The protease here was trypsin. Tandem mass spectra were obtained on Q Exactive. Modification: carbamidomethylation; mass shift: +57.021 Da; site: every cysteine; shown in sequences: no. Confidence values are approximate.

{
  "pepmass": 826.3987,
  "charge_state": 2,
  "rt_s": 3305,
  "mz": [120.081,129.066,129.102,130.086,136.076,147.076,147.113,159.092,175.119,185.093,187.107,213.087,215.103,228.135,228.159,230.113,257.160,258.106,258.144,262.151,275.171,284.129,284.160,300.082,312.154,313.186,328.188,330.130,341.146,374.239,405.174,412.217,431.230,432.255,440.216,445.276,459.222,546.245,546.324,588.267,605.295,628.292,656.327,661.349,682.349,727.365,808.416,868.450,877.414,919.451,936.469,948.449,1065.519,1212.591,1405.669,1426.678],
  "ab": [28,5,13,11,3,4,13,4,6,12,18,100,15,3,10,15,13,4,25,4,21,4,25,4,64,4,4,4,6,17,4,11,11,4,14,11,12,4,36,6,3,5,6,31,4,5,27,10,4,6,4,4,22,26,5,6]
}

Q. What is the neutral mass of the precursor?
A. Take the m/z, subtract 1.00728, multiply what remains by 2, and you get 1650.783 Da.

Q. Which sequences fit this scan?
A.
#1 GAPDVFEQFN[Deamidated]TAVQK, probability 99%

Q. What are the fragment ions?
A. [(147.113, "y1"), (275.171, "y2"), (374.239, "y3"), (445.276, "y4"), (546.324, "y5"), (661.349, "y6"), (808.416, "y7"), (936.469, "y8"), (1065.519, "y9"), (1212.591, "y10"), (656.327, "y11 2+"), (1426.678, "y12"), (129.066, "b2"), (341.146, "b4"), (440.216, "b5"), (129.102, "y1-H2O"), (130.086, "y1-NH3"), (257.160, "y2-H2O"), (258.144, "y2-NH3"), (919.451, "y8-NH3"), (412.217, "a5"), (185.093, "int(PD-CO)"), (187.107, "int(DV-CO)"), (213.087, "int(PD)"), (215.103, "int(DV)"), (228.135, "int(VQ)"), (230.113, "int(EQ-CO)"), (258.106, "int(EQ)"), (312.154, "int(PDV)"), (405.174, "int(FEQ)"), (459.222, "int(PDVF)"), (588.267, "int(PDVFE)"), (120.081, "imm. F")]

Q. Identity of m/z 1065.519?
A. The peak at m/z 1065.519 comes from y9, that is, the last 9 residues (EQFNTAVQK), charge 1+.